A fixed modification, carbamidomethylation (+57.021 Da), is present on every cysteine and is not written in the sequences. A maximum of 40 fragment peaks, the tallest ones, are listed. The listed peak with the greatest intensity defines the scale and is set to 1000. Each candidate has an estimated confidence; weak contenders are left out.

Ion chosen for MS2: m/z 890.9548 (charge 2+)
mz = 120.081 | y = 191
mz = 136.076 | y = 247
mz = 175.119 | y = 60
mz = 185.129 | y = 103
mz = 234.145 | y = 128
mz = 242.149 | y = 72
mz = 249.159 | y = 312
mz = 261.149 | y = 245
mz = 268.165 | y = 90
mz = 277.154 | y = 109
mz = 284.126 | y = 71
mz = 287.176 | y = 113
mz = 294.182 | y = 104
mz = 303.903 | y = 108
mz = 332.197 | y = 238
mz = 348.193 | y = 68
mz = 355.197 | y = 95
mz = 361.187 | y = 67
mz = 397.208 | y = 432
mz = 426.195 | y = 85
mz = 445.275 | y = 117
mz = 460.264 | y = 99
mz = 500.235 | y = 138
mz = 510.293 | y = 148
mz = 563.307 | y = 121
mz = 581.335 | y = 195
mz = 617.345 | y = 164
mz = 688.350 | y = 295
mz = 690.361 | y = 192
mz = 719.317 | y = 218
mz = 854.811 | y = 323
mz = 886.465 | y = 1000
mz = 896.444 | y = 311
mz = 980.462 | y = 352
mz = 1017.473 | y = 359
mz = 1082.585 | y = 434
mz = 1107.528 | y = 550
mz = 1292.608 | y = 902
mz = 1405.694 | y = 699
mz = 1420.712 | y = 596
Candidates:
  ALFMTALM(+15.99)TGFAIYSK (uncertain, 55%)
  ALFM(+15.99)TALMTGFAIYSK (outside chance, 30%)
The site of the modification is ambiguous.
Neutral mass: 1779.895 Da
Fragment annotation (best match): [(120.081, "Imm-F"), (136.076, "Imm-Y"), (185.129, "b2"), (234.145, "y2"), (332.197, "b3"), (348.193, "int AIY"), (397.208, "y3"), (510.293, "y4"), (581.335, "y5"), (886.465, "y8"), (1082.585, "y10-CH4SO")]

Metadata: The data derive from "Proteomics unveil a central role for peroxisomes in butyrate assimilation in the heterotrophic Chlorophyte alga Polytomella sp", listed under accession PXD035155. The sample was taken from Polytomella sp. SAG 198.80. Sample details: strain: SAG 198.80; material: cells; medium: HAP medium with acetate (1 gC/L); time: exponential growth phase. The digestion used trypsin. Which instrument? Q Exactive HF.